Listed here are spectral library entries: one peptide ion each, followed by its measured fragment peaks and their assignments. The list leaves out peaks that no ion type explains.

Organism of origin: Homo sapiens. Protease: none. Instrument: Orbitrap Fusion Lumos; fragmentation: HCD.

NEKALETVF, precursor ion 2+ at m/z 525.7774
120.081  527 = Imm-F
166.086  1000 = y1
173.129  91 = int. TV-28
201.123  92 = int. TV
216.098  70 = a2
243.135  60 = int. LE
244.093  72 = b2
265.154  159 = y2
354.178  40 = b3-18
372.188  47 = b3
384.698  176 = b7-18^2
393.702  78 = b7^2
415.221  52 = int. ALET
425.215  36 = b4-18
426.199  40 = b4-17
442.266  45 = int. EKAL
443.224  108 = b4
556.309  127 = b5
657.358  39 = a6
667.342  42 = b6-18
685.352  216 = b6
758.403  42 = a7
768.389  675 = b7-18
786.399  671 = b7
807.465  52 = y7
857.471  40 = a8
867.457  141 = b8-18
885.467  169 = b8
Posterior probability: 99%

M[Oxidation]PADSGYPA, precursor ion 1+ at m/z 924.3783
187.108  978 = y2
245.095  697 = b2
284.125  1000 = int. PAD
316.133  653 = b3
431.161  621 = b4
575.213  635 = b6
674.278  951 = b7-64
738.273  521 = b7
Posterior probability: 99%

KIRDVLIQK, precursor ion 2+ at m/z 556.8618
129.102  300 = y1-18
130.086  108 = y1-17
147.113  243 = y1
242.150  46 = int. IQ
257.161  208 = b4^2
258.145  345 = y2-17
275.171  242 = y2
363.238  77 = b6^2
388.256  111 = y3
398.287  38 = b3
419.779  141 = b7^2
427.266  48 = y7-18^2
475.295  73 = b8-17^2
483.808  241 = b8^2
492.814  61 = y8^2
501.339  24 = y4
513.315  100 = b4
547.857  128 = precursor-18^2
548.349  425 = precursor-17^2
600.407  81 = y5
612.382  51 = b5
697.473  53 = a6
708.440  48 = b6-17
715.435  40 = y6
725.467  448 = b6
810.557  303 = a7
821.524  46 = b7-17
838.552  1000 = b7
853.525  84 = y7-18
938.614  79 = a8
966.610  587 = b8
984.622  114 = y8
Posterior probability: 99%

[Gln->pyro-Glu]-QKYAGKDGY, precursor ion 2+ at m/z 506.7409
136.076  391 = Imm-Y
182.081  277 = y1
186.124  265 = int. GK
207.113  49 = int. YA-28
222.124  272 = b2-18
223.108  65 = b2-17
235.108  61 = int. YA
239.103  126 = y2
240.134  935 = b2
257.161  77 = int. AGK
301.151  81 = int. GKD
336.119  34 = y3-18
354.130  37 = y3
358.173  56 = int. GKDG
372.188  130 = int. AGKD
375.203  149 = a3
385.187  354 = b3-18
387.177  26 = y7^2
387.695  29 = b7^2
403.198  471 = b3
416.203  53 = b8^2
420.224  81 = int. KYAG
446.240  141 = a4
451.227  27 = y8^2
474.235  288 = b4
482.225  142 = y4
497.735  95 = precursor-18^2
521.237  71 = y5-18
531.256  39 = b5
539.246  1000 = y5
592.273  184 = y6-18
610.284  988 = y6
659.351  72 = b6
755.336  100 = y7-18
756.371  70 = b7-18
773.347  908 = y7
831.402  107 = b8
Posterior probability: 99%

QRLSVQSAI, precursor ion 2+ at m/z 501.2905
131.081  131 = int. SA-28
132.102  731 = y1
141.066  196 = int. SA-18
159.076  499 = int. SA
201.123  99 = int. LS
203.139  315 = y2
290.171  135 = y3
347.703  158 = b6-18^2
356.709  314 = b6^2
391.220  1000 = b7-18^2
400.224  375 = b7^2
426.738  155 = b8-18^2
485.283  239 = b4
556.357  147 = a5
567.325  134 = b5-17
584.351  790 = b5
684.415  197 = a6
695.383  110 = b6-17
712.411  963 = b6
781.431  666 = b7-18
799.443  766 = b7
842.485  319 = a8
853.450  111 = b8-17
870.480  815 = b8
Posterior probability: 99%